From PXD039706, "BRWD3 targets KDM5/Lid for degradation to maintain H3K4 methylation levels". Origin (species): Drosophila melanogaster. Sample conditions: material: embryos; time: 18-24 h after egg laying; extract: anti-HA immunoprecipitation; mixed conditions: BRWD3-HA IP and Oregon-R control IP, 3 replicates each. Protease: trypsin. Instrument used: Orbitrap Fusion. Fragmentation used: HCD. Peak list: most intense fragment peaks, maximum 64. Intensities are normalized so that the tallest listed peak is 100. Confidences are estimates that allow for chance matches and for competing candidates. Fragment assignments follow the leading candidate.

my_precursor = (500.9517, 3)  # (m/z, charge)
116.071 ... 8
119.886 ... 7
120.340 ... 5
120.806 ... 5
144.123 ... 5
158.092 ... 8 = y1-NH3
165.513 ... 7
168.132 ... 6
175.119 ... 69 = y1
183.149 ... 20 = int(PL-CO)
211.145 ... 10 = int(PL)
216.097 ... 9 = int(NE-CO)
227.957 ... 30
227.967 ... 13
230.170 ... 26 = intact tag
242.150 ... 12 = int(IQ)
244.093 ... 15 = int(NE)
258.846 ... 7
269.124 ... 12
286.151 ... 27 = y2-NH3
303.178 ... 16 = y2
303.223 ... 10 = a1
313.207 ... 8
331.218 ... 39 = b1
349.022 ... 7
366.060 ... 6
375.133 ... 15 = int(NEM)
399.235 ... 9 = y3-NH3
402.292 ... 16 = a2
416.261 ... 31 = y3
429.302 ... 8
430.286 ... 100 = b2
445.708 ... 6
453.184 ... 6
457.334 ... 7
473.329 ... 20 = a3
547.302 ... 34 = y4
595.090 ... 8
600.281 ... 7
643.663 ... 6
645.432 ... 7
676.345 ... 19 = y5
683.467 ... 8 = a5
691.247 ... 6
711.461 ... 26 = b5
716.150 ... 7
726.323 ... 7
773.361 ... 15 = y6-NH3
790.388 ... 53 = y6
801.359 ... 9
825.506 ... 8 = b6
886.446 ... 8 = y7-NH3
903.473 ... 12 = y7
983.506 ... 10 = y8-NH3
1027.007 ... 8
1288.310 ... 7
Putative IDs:
1) (tmt)-TVAPLNEMIQR (confidence 0.99)
PTMs: a TMT 6/10/11-plex tag on the N-terminus | Elemental formula: C62[13C]4H114N17[15N]O19S | Monoisotopic mass: 1499.8333 Da | Matched intensity: 74% | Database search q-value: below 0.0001 | Order not shown by the fragments: A3-P4